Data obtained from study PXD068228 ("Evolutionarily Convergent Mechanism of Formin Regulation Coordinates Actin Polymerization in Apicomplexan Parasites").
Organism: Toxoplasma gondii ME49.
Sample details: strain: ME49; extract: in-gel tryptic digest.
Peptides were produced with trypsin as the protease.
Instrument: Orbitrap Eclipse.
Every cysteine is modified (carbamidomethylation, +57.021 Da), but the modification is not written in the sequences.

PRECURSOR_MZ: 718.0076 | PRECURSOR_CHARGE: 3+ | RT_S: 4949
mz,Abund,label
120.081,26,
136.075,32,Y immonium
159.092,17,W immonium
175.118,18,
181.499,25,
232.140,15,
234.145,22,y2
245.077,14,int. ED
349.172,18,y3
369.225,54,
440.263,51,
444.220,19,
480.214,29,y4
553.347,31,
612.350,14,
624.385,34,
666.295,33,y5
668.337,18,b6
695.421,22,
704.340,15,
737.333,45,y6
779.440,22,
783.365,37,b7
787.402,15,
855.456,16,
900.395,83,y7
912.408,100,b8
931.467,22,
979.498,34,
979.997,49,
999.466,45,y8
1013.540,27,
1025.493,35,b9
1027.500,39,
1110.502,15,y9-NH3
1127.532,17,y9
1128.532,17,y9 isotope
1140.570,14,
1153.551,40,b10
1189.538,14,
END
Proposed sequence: GREPVEDELQVYAWMDSK
ID confidence: 99%
Could also be: none found
Molecular formula: C94H142N24O32S
Calculated mass: 2150.9943 Da
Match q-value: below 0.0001
Protein match: Sin3-associated polypeptide SAP18 (SAP18, S8F3I3)
Position in protein: 517-534
Observed mass: 2151.001 Da
Probable second peptide in the scan: LLNQPNVYALGDCAAIAPPR, 3+, precursor 718.38. Ions: y1 at 175.118, y3 at 369.225, y4 at 440.263, y5 at 553.347, y6 at 624.385, y7 at 695.421, b7 at 779.440, y8 at 855.456, b9 at 1013.540, y10 at 1027.500